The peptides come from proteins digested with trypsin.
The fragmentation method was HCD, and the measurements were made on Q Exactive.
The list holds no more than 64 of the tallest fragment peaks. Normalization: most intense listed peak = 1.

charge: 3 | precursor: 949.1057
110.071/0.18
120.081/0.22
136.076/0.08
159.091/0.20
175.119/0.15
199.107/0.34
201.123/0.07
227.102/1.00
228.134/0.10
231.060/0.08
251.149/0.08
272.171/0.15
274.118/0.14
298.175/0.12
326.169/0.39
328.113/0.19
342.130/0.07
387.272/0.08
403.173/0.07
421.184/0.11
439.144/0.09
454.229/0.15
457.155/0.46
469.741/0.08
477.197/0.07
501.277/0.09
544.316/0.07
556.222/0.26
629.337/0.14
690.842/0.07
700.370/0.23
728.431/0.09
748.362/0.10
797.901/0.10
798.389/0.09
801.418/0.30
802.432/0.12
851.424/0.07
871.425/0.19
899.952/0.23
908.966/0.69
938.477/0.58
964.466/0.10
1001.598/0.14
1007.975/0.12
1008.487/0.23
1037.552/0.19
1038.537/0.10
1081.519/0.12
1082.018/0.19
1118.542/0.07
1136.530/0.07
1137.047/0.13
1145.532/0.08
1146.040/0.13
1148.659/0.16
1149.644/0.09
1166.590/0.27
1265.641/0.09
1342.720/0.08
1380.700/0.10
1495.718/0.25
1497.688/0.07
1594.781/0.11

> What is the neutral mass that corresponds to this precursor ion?
The expression (m/z − 1.00728) × 3 evaluates to 2844.295 Da.

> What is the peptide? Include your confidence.
DDPEVQFSWFVDDVEVHTAQTQPR
Assignment confidence: 99%
Runners-up: n/a

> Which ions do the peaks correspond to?
y1	175.119
y2	272.171
y4	501.277
y5	629.337
y6	700.370
y7	801.418
y8	938.477
y8²⁺	469.741
y9	1037.552
y10	1166.590
y11	1265.641
y12	1380.700
y12²⁺	690.842
y13	1495.718
y13²⁺	748.362
y14	1594.781
y14²⁺	797.901
y15²⁺	871.425
y16²⁺	964.466
y17²⁺	1007.975
y18²⁺	1081.519
y19²⁺	1145.532
b2	231.060
b3	328.113
b4	457.155
b5	556.222
y19-H2O²⁺	1136.530
y19-NH3²⁺	1137.047
b4-H2O	439.144
int. PE-CO	199.107
int. PE	227.102
int. VQ	228.134
int. SW	274.118
int. PEV	326.169
int. DPE	342.130
int. FSW-H2O	403.173
int. FSW	421.184
int. PEVQ	454.229
int. FVDD	477.197
imm. H	110.071
imm. F	120.081
imm. W	159.091
y18²⁺ 13C	1082.018
y19²⁺ 13C	1146.040

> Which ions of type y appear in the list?
y1, y2, y4, y5, y6, y7, y8, y9, y10, y11, y12, y13, y14, y15, y16, y17, y18 and y19.

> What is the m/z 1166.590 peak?
Peak at m/z 1166.590, assigned y10: the last 10 residues (EVHTAQTQPR), charge 1+.